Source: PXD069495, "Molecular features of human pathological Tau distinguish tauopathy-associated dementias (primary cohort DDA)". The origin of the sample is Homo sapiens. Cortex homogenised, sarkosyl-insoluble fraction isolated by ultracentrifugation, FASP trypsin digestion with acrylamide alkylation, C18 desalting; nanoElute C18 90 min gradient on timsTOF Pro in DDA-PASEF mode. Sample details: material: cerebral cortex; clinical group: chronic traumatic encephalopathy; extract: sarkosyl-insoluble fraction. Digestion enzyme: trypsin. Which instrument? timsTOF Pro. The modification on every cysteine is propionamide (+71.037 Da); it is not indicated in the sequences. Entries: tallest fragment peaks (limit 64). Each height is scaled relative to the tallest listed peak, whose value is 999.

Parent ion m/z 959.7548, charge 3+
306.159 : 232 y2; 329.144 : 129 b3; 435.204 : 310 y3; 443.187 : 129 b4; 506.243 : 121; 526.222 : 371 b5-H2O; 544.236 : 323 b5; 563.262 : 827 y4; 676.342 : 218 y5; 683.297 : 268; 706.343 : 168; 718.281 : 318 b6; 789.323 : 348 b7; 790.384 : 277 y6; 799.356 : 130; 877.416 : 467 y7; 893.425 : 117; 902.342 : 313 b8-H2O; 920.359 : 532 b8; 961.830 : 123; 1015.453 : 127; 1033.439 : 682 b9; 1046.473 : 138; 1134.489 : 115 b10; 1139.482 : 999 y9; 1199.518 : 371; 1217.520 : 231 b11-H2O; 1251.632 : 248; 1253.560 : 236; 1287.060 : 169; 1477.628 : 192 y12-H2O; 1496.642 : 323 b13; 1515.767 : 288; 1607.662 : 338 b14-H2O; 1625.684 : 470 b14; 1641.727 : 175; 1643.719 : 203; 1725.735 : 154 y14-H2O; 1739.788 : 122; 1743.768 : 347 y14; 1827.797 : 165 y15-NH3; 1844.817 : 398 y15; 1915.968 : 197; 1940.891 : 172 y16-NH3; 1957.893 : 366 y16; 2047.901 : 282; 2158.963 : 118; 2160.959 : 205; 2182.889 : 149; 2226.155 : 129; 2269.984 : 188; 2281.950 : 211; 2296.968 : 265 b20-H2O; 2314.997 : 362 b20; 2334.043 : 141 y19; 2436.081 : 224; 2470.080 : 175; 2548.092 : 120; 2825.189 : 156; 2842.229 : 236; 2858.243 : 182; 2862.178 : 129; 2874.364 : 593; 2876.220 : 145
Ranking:
1. EAQNTCAMLTTFNEIDM[+15.9949]SNIQEMR, 99%
Chemical formula: C116H189N33O44S4 | Calculated monoisotopic mass: 2876.2449 Da | Precursor mass error: -0.8 ppm | Bonds covered: 17 of 23 | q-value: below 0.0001 | Organism: Homo sapiens | Precursor neutral mass: 2876.243 Da